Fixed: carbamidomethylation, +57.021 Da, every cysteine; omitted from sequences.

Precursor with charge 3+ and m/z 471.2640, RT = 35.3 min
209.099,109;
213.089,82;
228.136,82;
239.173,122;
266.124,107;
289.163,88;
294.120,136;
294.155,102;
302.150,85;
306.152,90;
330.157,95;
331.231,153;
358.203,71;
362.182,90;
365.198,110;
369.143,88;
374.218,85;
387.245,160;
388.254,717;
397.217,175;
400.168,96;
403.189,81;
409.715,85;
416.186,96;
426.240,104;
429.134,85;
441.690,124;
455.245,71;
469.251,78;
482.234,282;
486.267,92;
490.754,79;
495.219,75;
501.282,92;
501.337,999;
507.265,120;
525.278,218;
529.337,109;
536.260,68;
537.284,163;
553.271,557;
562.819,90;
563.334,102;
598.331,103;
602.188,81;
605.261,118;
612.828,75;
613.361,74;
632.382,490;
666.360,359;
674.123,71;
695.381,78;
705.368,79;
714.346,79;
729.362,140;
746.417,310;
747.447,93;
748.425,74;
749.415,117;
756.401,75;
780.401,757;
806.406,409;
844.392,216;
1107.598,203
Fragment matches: int. IN 228.136 | int. HGA 266.124 | int. VHG 294.155 | int. MLG 302.150 | y3 331.231 | y7-17^2 365.198 | y4 388.254 | b5 482.234 | y5 501.337 | a6 525.278 | b6 553.271 | y11^2 562.819 | y6 632.382 | b7 666.360 | y7 746.417 | b8 780.401 | y11-17 1107.598
Match: TSVHGAINMLGLAK
Confidence: 0.99
Modifications: none | Calculated mass: 1410.7653 Da | Precursor mass error: +3.4 ppm | Matched intensity: 53% | Bond coverage: 8 of 13 | Protein match: dTDP-glucose 4,6-dehydratase (CCNA_01204, A0A0H3C7D3) | Organism: Caulobacter vibrioides | Observed mass: 1410.770 Da | Order taken from the database: T1-V3, H4-G5, L12-K14

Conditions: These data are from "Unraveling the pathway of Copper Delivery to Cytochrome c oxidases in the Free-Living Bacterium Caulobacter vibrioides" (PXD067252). Source species: Caulobacter vibrioides NA1000. Conditions of this sample: strain: NA1000; material: whole cells. The digesting enzyme was trypsin. Instrument for these spectra: timsTOF Pro.